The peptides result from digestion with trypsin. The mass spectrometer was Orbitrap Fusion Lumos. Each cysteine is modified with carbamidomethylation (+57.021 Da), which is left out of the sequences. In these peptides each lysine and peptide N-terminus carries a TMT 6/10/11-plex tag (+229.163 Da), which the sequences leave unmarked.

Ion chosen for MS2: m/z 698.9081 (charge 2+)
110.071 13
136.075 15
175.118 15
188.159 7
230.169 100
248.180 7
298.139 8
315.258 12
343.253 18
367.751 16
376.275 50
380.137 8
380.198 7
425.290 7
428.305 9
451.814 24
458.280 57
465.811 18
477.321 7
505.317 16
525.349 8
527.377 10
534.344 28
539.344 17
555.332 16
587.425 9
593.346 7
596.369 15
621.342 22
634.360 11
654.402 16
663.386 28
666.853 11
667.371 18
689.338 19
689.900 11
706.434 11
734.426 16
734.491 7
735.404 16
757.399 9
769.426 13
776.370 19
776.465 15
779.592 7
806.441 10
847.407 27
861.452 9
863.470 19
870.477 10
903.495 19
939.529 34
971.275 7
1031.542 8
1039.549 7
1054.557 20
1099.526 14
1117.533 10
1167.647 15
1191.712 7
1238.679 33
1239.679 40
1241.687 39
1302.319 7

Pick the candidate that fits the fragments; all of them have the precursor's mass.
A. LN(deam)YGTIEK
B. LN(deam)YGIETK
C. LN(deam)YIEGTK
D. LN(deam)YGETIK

Answer: C (LN(deam)YIEGTK). Matched b and y ions stand at 8 for A, 8 for B, 12 for C and 7 for D.

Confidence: 0.99
Labelled peaks: {"136.08": "Y immonium", "230.17": "cleaved tag", "315.26": "a1", "343.25": "b1", "376.28": "y1", "458.28": "b2", "477.32": "y2", "534.34": "y3", "593.35": "a3", "621.34": "b3", "663.39": "y4", "689.90": "parent-H2O++", "706.43": "a4", "734.43": "b4", "776.47": "y5", "863.47": "b5", "939.53": "y6", "1054.56": "y7"}